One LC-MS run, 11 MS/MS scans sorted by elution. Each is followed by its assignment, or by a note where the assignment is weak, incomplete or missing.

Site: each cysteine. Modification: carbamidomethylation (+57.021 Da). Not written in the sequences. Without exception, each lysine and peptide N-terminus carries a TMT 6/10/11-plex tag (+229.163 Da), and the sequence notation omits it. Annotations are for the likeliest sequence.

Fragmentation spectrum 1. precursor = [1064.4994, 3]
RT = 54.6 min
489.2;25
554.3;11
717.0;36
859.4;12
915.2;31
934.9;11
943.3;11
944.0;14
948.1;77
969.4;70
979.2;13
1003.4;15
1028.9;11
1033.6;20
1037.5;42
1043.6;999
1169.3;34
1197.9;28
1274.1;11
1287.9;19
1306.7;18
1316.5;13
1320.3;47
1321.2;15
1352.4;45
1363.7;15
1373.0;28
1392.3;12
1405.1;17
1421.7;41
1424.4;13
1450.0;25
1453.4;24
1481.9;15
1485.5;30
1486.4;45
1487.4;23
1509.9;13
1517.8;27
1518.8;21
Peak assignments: 489.2 is y5, 717.0 is y15^2, 1169.3 is y25^2, 1197.9 is y26^2, 1453.4 is y31^2, 1352.4 is b27^2, 1037.5 is a9
Putative IDs:
- GPP(+15.99)GPM(+15.99)GPP(+15.99)GLAGPP(+15.99)GESGREGSP(+15.99)GAEGSP(+15.99)GR (confidence 20%)
- GPP(+15.99)GP(+15.99)MGPP(+15.99)GLAGPP(+15.99)GESGREGSP(+15.99)GAEGSP(+15.99)GR (confidence 10%)
- another sequence or form (confidence 70%)
The site of the modification is ambiguous.

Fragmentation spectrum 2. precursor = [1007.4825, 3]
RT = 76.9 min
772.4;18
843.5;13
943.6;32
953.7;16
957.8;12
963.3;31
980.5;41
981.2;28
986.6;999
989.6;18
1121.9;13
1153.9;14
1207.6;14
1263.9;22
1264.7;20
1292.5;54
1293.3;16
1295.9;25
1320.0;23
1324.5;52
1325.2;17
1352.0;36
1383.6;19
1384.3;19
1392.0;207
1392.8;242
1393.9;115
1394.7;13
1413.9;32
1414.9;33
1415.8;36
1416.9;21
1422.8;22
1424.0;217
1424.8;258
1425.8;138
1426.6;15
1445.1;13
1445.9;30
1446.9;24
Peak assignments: no assignments
Putative IDs: no peptide assigned

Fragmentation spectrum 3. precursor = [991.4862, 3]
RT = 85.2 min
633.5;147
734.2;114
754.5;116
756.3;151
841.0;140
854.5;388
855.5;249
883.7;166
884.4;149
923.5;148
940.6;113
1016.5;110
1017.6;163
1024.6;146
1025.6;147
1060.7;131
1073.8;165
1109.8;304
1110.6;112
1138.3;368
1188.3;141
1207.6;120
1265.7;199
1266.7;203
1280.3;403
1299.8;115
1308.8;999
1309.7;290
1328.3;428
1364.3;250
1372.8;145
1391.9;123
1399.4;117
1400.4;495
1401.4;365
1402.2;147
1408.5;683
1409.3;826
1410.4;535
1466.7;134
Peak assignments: 756.3 is y8, 940.6 is y10, 1207.6 is y13, 1016.5 is b9, 883.7 is b17^2, 1073.8 is b21^2
Putative IDs:
- QGPSGSSGERGPPGPMGPP(+15.99)GLAGPPGESGR (confidence 35%)
- another sequence or form (confidence 65%)

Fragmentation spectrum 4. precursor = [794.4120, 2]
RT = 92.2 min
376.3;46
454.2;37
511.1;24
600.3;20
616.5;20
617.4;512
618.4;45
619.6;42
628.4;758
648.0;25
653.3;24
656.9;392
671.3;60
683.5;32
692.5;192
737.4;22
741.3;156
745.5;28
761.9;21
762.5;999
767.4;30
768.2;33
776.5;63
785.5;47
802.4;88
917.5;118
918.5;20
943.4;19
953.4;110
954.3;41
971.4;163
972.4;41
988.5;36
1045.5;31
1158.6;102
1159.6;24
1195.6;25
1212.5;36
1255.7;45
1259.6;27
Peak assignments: no assignments
Putative IDs: none found

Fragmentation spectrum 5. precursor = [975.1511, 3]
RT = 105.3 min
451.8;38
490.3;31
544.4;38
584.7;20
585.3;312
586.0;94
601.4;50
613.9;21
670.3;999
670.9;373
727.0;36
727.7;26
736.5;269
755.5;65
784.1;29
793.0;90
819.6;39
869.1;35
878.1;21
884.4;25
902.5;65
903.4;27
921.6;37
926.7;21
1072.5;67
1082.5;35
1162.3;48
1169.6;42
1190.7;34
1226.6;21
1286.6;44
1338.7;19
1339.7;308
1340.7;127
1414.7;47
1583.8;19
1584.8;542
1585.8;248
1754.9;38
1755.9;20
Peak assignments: 490.3 is y3, 902.5 is y7, 451.8 is y7^2, 1072.5 is y9, 1169.6 is y10, 585.3 is y10^2, 1226.6 is y11, 613.9 is y11^2, 1339.7 is y12, 670.3 is y12^2, 727.0 is y13^2, 755.5 is y14^2, 819.6 is y15^2, 921.6 is y17^2, 1162.3 is y22^2, 1190.7 is y23^2, 544.4 is b3, 1082.5 is b9, 1286.6 is b11, 1414.7 is b12, 736.5 is b13^2, 1584.8 is b14, 793.0 is b14^2, 1754.9 is b16, 878.1 is b16^2, 926.7 is b17^2, 784.1 is b14-H2O^2, 869.1 is b16-H2O^2, 903.4 is y7 M+1, 1340.7 is y12 M+1, 1585.8 is b14 M+1, 1755.9 is b16 M+1
Putative IDs:
- GEQGP(+15.99)P(+15.99)GPTGFQGLP(+15.99)GPP(+15.99)GP(+15.99)P(+15.99)GEGGK (confidence 50%)
- GEQGPP(+15.99)GP(+15.99)TGFQGLP(+15.99)GPP(+15.99)GP(+15.99)P(+15.99)GEGGK (confidence 25%)
- another sequence or form (confidence 25%)
The site of the modification is ambiguous.

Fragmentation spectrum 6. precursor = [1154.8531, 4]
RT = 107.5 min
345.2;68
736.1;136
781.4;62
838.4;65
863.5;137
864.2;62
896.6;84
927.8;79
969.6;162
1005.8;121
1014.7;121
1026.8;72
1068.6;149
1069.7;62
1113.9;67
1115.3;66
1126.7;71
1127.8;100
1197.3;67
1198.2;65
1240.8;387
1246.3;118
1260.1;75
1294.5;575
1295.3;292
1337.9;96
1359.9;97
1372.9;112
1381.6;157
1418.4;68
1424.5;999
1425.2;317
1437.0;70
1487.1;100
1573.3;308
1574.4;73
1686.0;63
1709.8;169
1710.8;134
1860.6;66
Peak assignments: 781.4 is y7, 838.4 is y8, 1709.8 is y17, 1197.3 is y22^2, 1294.5 is y24^2, 1337.9 is y25^2, 1381.6 is y26^2, 1686.0 is y32^2, 1359.9 is y37^3, 1424.5 is y39^3, 345.2 is b1, 896.6 is b4, 736.1 is b10^2, 927.8 is b14^2, 1014.7 is b16^2, 969.6 is b23^3, 863.5 is b13^2 or y24^3, 1710.8 is y17 M+1
Putative IDs:
- DPPKPPGPPEPSAQSSPPPASAKPEESTGEAAGPPEPSVR via the M+2 peak (confidence 85%)
- another sequence or form (confidence 15%)
Modified residues: only the fixed ones; Intensity explained: 54%; Protein match: Cyclic nucleotide-gated channel beta-1 (Cngb1, E1AZ71); Protein positions: 1259-1298; Organism: Mus musculus; Residues the ladder does not order: P5-P8, P9-E10, P11-Q14, P19-K23, P24-A32, P34-R40

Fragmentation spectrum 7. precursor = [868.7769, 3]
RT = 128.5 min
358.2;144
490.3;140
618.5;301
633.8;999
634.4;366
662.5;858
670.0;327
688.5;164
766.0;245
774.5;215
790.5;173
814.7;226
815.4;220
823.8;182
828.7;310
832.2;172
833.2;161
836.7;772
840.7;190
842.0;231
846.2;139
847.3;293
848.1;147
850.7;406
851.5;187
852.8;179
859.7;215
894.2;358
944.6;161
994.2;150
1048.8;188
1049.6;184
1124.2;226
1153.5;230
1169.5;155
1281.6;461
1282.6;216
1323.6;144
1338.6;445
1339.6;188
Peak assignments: 490.3 is y3, 618.5 is y4, 774.5 is y6, 1169.5 is y10, 633.8 is y11^2, 1323.6 is y12, 662.5 is y12^2, 790.5 is y15^2, 847.3 is y16^2, 1124.2 is y22^2, 358.2 is b2, 1153.5 is b11, 1281.6 is b12, 1338.6 is b13, 670.0 is b13^2, 944.6 is b19^2, 994.2 is b20^2, 766.0 is b15-H2O^2, 1282.6 is b12 M+1, 1339.6 is b13 M+1
Putative IDs:
- GAP(+15.99)GPDGNNGAQGPP(+15.99)GPQGVQGGK (confidence 35%)
- another sequence or form (confidence 65%)

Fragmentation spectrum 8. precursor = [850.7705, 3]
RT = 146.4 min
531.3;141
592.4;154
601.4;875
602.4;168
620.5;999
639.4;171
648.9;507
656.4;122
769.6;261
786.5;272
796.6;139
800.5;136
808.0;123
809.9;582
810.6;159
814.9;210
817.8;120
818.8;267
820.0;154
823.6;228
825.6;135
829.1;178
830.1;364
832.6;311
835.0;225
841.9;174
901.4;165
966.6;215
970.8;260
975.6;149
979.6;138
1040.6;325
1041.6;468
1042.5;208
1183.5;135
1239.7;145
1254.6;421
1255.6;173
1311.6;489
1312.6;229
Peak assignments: 601.4 is y4, 901.4 is y7, 1239.7 is y11, 620.5 is y11^2, 648.9 is y12^2, 979.6 is b9, 1183.5 is b11, 1254.6 is b12, 1311.6 is b13, 656.4 is b13^2, 825.6 is b17^2, 975.6 is b20^2, 966.6 is b20-H2O^2, 786.5 is y6 or y15^2, 602.4 is y4 M+1, 1255.6 is b12 M+1, 1312.6 is b13 M+1
Putative IDs:
- GEAGPP(+15.99)GPAGFAGPP(+15.99)GADGQPGAK (confidence 30%)
- another sequence or form (confidence 70%)

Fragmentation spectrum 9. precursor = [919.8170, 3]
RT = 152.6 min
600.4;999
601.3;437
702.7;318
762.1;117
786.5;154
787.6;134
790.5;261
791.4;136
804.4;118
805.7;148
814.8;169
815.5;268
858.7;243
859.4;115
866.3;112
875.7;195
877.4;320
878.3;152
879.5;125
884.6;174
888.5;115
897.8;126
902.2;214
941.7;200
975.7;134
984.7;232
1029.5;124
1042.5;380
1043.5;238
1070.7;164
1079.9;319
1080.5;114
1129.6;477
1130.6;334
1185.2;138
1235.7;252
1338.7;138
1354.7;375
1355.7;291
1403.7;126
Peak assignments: 790.5 is y7, 877.4 is y8, 1403.7 is y14, 702.7 is y14^2, 814.8 is y16^2, 858.7 is y17^2, 786.5 is b6, 1042.5 is b8, 1129.6 is b9, 1354.7 is b11, 762.1 is b13^2, 805.7 is b14^2, 884.6 is b16^2, 984.7 is b18^2, 859.4 is y8-H2O, 875.7 is b16-H2O^2, 975.7 is b18-H2O^2, 600.4 is y6 or b4, 1070.7 is b19-H2O^2 or y21-H2O^2, 1079.9 is y21^2 or b19^2, 791.4 is y7 M+1, 878.3 is y8 M+1, 1130.6 is b9 M+1, 1355.7 is b11 M+1
Putative IDs:
- IVSAGEQQSPQPASSALSW(+3.99)PITGGR (confidence 40%)
- another sequence or form (confidence 60%)

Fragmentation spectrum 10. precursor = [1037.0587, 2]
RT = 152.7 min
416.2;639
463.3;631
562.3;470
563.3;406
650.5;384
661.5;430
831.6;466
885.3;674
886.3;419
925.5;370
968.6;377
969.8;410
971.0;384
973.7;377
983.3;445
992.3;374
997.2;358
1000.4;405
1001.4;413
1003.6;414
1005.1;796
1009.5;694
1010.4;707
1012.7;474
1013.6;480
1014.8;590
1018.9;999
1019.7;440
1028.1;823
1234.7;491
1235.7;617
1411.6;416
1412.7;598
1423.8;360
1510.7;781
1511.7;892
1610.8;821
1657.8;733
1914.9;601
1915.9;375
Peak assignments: 463.3 is y2, 562.3 is y3, 661.5 is y4, 831.6 is y6, 1234.7 is y10, 416.2 is b2, 650.5 is b4, 925.5 is b7, 1411.6 is b12, 1510.7 is b13, 1511.7 is b13 M+1
Putative IDs:
- ADFSGMSSTQGLVVSK via the M+1 peak (confidence 98%)
Modified residues: only the fixed ones; Intensity explained: 28%; Residues the ladder does not order: A1-D2, F3-S4, G5-M6, S8-Q10, G11-L12, S15-K16

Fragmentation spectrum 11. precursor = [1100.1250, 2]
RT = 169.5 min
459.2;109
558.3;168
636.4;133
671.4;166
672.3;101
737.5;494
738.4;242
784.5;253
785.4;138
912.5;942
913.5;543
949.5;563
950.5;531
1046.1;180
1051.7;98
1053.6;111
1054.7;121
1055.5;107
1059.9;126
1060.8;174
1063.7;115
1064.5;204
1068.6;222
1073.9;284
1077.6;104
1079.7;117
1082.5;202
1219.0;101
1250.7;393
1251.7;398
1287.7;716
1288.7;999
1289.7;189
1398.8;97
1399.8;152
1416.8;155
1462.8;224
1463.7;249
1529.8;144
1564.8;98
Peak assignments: 636.4 is y3, 737.5 is y4, 949.5 is y6, 1077.6 is y7, 1287.7 is y9, 459.2 is b2, 558.3 is b3, 671.4 is b4, 784.5 is b5, 912.5 is b6, 1250.7 is b9, 1462.8 is b11, 1398.8 is y10-NH3, 738.4 is y4 M+1, 785.4 is b5 M+1, 913.5 is b6 M+1, 1463.7 is b11 M+1
Putative IDs:
- NN(+0.98)VILQPLQPDTPYK (confidence 65%)
- N(+0.98)NVILQPLQPDTPYK (confidence 30%)
The site of the modification is ambiguous.
Protein match: Collagen alpha-1(XII) chain (Col12a1, Q60847); Protein positions: 2080-2094; Organism: Mus musculus

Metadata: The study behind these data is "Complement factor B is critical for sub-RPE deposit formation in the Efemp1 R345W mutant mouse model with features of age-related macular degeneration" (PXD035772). Organism: Mus musculus. The study tests whether alternative complement pathway factor B (Cfb) is needed for sub-RPE deposit formation in Efemp1 R345W knock-in mice, a model with features of age-related macular degeneration. Eye proteomes from aged mice of different genotypes were compared by TMT11 multiplexed quantitative proteomics. All runs are fractions of one pooled labelled sample. The peptides come from proteins digested with trypsin. Acquired on Orbitrap Fusion Lumos with CID. Fragment m/z values are accurate only to about 0.5.